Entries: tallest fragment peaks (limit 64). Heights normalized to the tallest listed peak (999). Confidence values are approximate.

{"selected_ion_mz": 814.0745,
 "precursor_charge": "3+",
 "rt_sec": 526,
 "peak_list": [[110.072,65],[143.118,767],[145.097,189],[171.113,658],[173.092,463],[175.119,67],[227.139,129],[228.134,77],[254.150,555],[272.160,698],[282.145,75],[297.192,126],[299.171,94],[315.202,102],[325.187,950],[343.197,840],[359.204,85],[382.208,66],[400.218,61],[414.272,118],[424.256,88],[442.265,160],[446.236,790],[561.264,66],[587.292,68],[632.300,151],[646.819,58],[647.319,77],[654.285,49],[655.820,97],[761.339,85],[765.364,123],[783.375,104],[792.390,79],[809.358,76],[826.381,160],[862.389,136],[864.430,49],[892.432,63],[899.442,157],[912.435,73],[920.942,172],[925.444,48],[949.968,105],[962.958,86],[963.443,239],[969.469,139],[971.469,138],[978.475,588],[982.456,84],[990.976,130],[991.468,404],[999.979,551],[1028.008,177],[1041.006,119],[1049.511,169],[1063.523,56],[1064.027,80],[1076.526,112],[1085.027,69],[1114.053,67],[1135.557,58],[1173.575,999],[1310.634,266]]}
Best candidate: AVTAVGTGSNTK(+43.01)HPLTTEADSPSR, 75%
Fragment annotation: [(110.072, "Imm-H"), (143.118, "a(2)"), (145.097, "int TA-CO"), (171.113, "b(2)"), (173.092, "int TA"), (175.119, "y(1)"), (228.134, "int AVG"), (254.150, "b(3)-H2O"), (272.160, "b(3)"), (315.202, "a(4)"), (325.187, "b(4)-H2O"), (343.197, "b(4)"), (359.204, "y(3)"), (414.272, "a(5)"), (424.256, "b(5)-H2O"), (442.265, "b(5)"), (446.236, "y(4)"), (561.264, "y(5)"), (587.292, "y(11)^2"), (632.300, "y(6)"), (646.819, "y(12)-H2O^2"), (647.319, "y(12)-H2O^2 isotope"), (655.820, "y(12)^2"), (761.339, "y(7)"), (783.375, "y(14)-NH3^2"), (862.389, "y(8)"), (892.432, "y(16)^2"), (912.435, "y(17)-NH3^2"), (920.942, "y(17)^2"), (962.958, "y(18)-NH3^2"), (963.443, "y(9)"), (971.469, "y(18)^2"), (990.976, "y(19)-H2O^2"), (991.468, "y(19)-NH3^2"), (999.979, "y(19)^2"), (1041.006, "y(20)-NH3^2"), (1049.511, "y(20)^2"), (1076.526, "y(10)"), (1085.027, "y(21)^2"), (1135.557, "y(22)^2"), (1173.575, "y(11)"), (1310.634, "y(12)")]

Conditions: The sample comes from Streptomyces coelicolor. Sample conditions: strain: M145; material: mycelium cells; medium: TSB with 50 mM glucose; time: log phase, 2 days. Digestion protease: trypsin. These are HCD spectra acquired on Q Exactive HF-X.